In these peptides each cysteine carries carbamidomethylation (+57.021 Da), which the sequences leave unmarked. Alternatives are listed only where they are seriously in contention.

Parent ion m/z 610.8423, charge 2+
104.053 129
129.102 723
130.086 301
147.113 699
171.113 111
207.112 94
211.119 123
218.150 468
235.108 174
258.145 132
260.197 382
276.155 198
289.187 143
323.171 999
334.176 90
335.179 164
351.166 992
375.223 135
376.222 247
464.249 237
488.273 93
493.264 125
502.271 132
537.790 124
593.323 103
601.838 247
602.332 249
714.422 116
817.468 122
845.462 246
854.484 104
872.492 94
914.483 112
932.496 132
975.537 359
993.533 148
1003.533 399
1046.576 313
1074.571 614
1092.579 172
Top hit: ARKLSSAMSAAK, 0.99
Mods: none
Theoretical neutral mass: 1219.6707 Da
Mass error: -0.5 ppm
Share of listed intensity explained: 59%
Cleavages seen: 6 of 11
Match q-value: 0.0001
Protein: Malate dehydrogenase, cytoplasmic (MDH1, P40925)
Position in protein: 237-248
Organism: Homo sapiens
Observed mass: 1219.670 Da
Fragment assignments: 147.11 = y1, 218.15 = y2, 289.19 = y3, 376.22 = y4, 993.53 = y10, 714.42 = b7, 845.46 = b8, 932.50 = b9, 1003.53 = b10, 502.27 = b10^2, 1074.57 = b11, 537.79 = b11^2, 129.10 = y1-18, 130.09 = y1-17, 211.12 = b2-17, 914.48 = b9-18, 493.26 = b10-18^2, 817.47 = a8, 975.54 = a10, 1046.58 = a11, 601.84 = prec-18^2, 602.33 = prec-17^2, 104.05 = immonium M

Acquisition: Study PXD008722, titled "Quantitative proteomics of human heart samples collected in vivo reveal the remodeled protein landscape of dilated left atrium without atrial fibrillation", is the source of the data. Taxon: Homo sapiens. Deep label-free proteomics of cardiac biopsies taken during mitral valve surgery from patients with mitral valve regurgitation and dilated left atrium but no atrial fibrillation, comparing right atrium, left atrium and left ventricle. These runs cover only right atrial biopsies from three individuals, each pre-fractionated into 12 high-pH fractions. Experimental condition: material: right atrium biopsy; clinical group: mitral valve regurgitation; fraction: 4. Cleavage enzyme: trypsin. Recorded with HCD fragmentation (instrument: Q Exactive).